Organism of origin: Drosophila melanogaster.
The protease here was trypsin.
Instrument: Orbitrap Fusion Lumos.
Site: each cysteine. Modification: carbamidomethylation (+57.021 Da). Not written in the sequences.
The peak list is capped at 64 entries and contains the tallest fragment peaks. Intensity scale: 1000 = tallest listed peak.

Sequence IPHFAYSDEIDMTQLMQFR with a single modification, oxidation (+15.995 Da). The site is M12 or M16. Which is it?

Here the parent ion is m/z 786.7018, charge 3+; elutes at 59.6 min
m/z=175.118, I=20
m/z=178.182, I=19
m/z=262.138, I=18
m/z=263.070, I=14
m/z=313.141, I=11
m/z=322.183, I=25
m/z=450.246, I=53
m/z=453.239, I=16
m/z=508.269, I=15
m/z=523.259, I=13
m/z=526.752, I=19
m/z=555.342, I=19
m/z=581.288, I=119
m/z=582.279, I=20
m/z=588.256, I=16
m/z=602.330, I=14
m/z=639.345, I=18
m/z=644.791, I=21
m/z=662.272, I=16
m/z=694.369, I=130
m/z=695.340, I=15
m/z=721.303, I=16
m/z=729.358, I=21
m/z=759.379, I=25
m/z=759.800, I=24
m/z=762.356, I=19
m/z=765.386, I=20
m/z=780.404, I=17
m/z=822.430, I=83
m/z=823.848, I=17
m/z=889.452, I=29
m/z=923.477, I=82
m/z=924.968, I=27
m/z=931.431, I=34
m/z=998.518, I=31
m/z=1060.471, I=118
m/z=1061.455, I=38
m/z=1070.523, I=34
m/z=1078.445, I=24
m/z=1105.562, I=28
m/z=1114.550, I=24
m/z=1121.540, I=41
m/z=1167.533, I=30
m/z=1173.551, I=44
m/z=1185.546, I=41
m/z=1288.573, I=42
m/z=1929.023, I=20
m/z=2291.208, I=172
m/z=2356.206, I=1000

The position is M12, as in IPHFAYSDEIDM[Oxidation]TQLMQFR. Fits M12, not M16: y4 at 581.288, y5 at 694.369 and y6 at 822.430.

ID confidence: 99%
Peak labels:
175.118: y1
322.183: y2
450.246: y3
453.239: y7-H2O++
526.752: y8-H2O++
581.288: y4
644.791: b11++
694.369: y5
729.358: b6
822.430: y6
823.848: b14-H2O++
923.477: y7
931.431: b8
1060.471: b9
1070.523: y8
1121.540: y9-CH4SO
1167.533: y9-H2O
1173.551: b10
1185.546: y9
1288.573: b11